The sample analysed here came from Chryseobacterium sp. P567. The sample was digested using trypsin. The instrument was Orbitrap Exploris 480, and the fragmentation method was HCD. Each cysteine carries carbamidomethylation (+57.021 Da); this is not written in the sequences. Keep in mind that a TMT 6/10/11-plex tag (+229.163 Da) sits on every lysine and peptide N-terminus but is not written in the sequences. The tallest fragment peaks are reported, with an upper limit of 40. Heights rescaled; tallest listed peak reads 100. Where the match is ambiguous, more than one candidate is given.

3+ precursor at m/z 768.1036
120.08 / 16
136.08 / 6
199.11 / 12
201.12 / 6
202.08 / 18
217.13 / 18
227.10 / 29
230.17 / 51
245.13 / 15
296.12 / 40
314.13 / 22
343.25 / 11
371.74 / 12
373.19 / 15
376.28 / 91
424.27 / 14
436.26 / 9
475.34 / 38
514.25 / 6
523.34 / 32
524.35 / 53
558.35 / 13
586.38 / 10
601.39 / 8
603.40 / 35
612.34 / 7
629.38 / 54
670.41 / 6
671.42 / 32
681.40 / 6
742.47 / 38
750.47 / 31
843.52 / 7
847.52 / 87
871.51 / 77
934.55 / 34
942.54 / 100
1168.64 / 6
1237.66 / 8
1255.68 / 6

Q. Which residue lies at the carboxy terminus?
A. K = lysine.

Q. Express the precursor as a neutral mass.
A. The calculation (m/z − 1.00728) × 3 returns 2301.289 Da.

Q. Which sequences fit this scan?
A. ITNALEAPESLSPFQVK (99%)

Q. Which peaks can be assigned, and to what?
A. 376.28 is y1; 475.34 is y2; 603.40 is y3; 750.47 is y4; 847.52 is y5; 424.27 is y5^2+; 934.55 is y6; 343.25 is b1; 558.35 is b3; 629.38 is b4; 742.47 is b5; 871.51 is b6; 942.54 is b7; 1168.64 is b9; 1255.68 is b10; 586.38 is y3-17; 1237.66 is b10-18; 601.39 is a4; 843.52 is a6; 199.11 is internal PE-28; 201.12 is internal SL; 217.13 is internal PF-28; 227.10 is internal PE; 245.13 is internal PF; 296.12 is internal PES-18; 314.13 is internal PES; 373.19 is internal PFQ; 514.25 is internal PESLS; 120.08 is imm(F); 230.17 is whole tag

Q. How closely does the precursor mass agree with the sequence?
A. Referenced to the computed m/z of 768.1068, the error is -4.2 ppm.